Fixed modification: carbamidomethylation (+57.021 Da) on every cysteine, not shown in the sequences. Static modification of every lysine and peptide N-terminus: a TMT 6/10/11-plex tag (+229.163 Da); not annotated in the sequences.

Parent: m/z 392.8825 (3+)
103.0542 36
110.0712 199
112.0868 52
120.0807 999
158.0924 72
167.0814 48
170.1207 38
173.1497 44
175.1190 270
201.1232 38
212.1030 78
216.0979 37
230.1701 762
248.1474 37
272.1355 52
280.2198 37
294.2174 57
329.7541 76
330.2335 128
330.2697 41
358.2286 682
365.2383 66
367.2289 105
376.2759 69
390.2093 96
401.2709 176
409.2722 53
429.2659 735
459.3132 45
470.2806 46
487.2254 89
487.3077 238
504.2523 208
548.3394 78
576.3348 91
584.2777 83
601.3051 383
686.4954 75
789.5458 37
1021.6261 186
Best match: QAFPNTNR
Estimated confidence: 0.99
Modified residues: only the fixed ones
Chemical formula: C48[13C]4H82N15[15N]O15
Theoretical neutral mass: 1175.6250 Da
Share of listed intensity explained: 76%
Source protein: Elongation factor 1-gamma (EEF1G, P26641)
Protein's organism: Homo sapiens
Interpreted peaks:
- 112.09: immonium R-NH3
- 120.08: immonium F
- 158.09: y1-NH3
- 175.12: y1
- 212.10: internal PN
- 216.10: internal NT
- 230.17: intact tag
- 272.14: y2-NH3
- 330.23: a1
- 358.23: b1
- 390.21: y3
- 401.27: a2
- 429.27: b2
- 487.23: y4-NH3
- 504.25: y4
- 548.34: a3
- 576.33: b3
- 584.28: y5-NH3
- 601.31: y5

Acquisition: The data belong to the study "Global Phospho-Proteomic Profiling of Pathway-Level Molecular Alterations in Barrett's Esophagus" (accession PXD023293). Sampled organism(s): Homo sapiens. The enzyme used for digestion was trypsin. Instrument of acquisition: Q Exactive HF-X. The peak lists were processed by MaxQuant, which moves fragments of known charge to their 1+ m/z.